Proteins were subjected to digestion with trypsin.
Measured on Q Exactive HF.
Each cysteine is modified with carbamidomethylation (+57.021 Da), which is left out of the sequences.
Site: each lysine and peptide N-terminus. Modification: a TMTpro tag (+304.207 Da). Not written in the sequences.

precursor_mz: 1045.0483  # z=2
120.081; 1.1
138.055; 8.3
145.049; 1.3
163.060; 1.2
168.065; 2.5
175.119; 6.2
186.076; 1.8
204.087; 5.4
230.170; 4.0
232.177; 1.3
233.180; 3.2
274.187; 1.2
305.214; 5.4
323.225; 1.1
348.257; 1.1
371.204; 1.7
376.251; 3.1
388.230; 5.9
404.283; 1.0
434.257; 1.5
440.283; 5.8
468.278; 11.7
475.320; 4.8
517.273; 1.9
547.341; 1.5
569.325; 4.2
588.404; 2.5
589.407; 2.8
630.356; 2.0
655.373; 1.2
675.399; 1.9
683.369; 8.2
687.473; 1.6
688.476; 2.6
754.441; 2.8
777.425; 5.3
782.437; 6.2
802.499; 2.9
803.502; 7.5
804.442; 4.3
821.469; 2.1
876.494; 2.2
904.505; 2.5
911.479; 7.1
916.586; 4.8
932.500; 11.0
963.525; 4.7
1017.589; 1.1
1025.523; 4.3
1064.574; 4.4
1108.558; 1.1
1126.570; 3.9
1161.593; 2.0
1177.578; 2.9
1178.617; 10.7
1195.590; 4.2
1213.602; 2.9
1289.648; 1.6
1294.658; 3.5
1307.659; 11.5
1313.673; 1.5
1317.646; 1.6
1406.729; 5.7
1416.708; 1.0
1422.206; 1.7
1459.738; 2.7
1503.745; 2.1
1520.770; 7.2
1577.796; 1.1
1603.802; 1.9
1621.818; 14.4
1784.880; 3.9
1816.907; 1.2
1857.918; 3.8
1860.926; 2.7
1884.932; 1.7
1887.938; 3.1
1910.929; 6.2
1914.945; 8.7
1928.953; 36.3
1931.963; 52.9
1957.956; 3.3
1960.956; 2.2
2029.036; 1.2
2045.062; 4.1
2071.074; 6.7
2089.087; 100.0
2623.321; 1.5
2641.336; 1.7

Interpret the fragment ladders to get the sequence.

The precursor at m/z 1045.0483, charge 2+, has a neutral mass of 2088.082 Da.

y ladder as read from the C-terminus, with water plus a proton (19.018) as the base:
y1 175.119: +156.101 = R
y2 274.187: +99.068 = V
y3 388.230: +114.043 = N
y4 517.273: +129.043 = E
y5 630.356: +113.083 = L/I
y6 777.425: +147.069 = F
y7 876.494: +99.069 = V
y8 963.525: +87.031 = S
y9 1064.574: +101.049 = T
y10 1178.617: +114.043 = N
y11 1307.659: +129.042 = E
y12 1406.729: +99.070 = V
y13 1520.770: +114.041 = N
y14 1621.818: +101.048 = T
Difference between MH+ and the last y ion: 467.27 = Y with the terminal +304.21

b ladder, read from the N-terminal end, beginning with a proton (1.007):
b1 468.278: +467.271 = Y with the terminal +304.21
b2 569.325: +101.047 = T
b3 683.369: +114.044 = N
b4 782.437: +99.068 = V
b5 911.479: +129.042 = E
b6 1025.523: +114.044 = N
b7 1126.570: +101.047 = T
b8 1213.602: +87.032 = S
b10 1459.738: +246.136 = a gap that could be F + V

This spectrum was matched to YTNVENTSVFLENVR, which has a computed mass of 2088.081 Da. The ladders do not distinguish L from I.

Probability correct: 99%
Matched peaks:
y1	175.119
y2	274.187
y3	388.230
y4	517.273
y5	630.356
y6	777.425
y7	876.494
y8	963.525
y9	1064.574
y10	1178.617
y11	1307.659
y12	1406.729
y13	1520.770
y14	1621.818
b1	468.278
b2	569.325
b3	683.369
b4	782.437
b5	911.479
b6	1025.523
b7	1126.570
b8	1213.602
b10	1459.738
y3-NH3	371.204
y10-NH3	1161.593
y11-H2O	1289.648
y13-NH3	1503.745
y14-H2O	1603.802
b7-H2O	1108.558
b8-H2O	1195.590
b9-H2O	1294.658
a1	440.283
a3	655.373
a4	754.441
prec	2089.087
imm F	120.081
intact tag	305.214